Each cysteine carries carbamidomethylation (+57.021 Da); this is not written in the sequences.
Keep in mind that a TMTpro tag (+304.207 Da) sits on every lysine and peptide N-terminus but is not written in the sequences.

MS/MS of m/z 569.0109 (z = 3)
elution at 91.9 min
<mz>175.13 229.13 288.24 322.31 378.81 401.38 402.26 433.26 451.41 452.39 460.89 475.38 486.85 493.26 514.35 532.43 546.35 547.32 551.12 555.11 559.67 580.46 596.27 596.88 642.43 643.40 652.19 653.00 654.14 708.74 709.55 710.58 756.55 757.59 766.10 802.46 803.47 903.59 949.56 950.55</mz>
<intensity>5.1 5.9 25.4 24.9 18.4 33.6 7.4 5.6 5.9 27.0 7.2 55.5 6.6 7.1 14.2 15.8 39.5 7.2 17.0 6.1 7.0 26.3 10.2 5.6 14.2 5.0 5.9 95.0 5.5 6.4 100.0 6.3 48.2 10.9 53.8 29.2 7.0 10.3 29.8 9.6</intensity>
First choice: QLPIFCQLILR [high]
Mods: only the fixed ones | Chemical formula: C73[13C]7H134N18[15N]2O18S | Error: +1.6 ppm | Share of listed intensity explained: 83% | Bonds covered: 9 of 10 | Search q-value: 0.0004 | Source protein: Inverted formin-2 (INF2, Q27J81) | Protein positions: 753-763 | Organism: Homo sapiens | Stretches of unproven order: P3-I4
Marked peaks:
ion	m/z
y1	175.13
y2	288.24
b4++	378.81
y3	401.38
y3 M+1	402.26
b1	433.26
b5++	452.39
y7++	475.38
y4	514.35
b2	546.35
b2 M+1	547.32
y9++	580.46
b7++	596.27
y5	642.43
b8++	653.00
b9++	709.55
b4	756.55
b4 M+1	757.59
b10++	766.10
y6	802.46
y6 M+1	803.47
b5	903.59
y7	949.56
y7 M+1	950.55

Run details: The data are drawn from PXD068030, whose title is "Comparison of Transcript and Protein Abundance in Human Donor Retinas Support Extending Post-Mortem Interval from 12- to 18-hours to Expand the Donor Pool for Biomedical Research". Source organism: Homo sapiens. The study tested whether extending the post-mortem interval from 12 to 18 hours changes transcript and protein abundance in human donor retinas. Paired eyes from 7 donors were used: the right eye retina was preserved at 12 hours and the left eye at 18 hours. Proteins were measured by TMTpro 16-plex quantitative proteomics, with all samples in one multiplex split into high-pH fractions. Sample details: material: retina (macular punch inferior to fovea); mixed in multiplex: post-mortem interval 12 h and 18 h, 7 donors; fraction: high pH fraction 34% acetonitrile. The proteins were cleaved with trypsin. Instrument: Orbitrap Eclipse, CID. The fragment scans are low resolution (about ±0.5 m/z).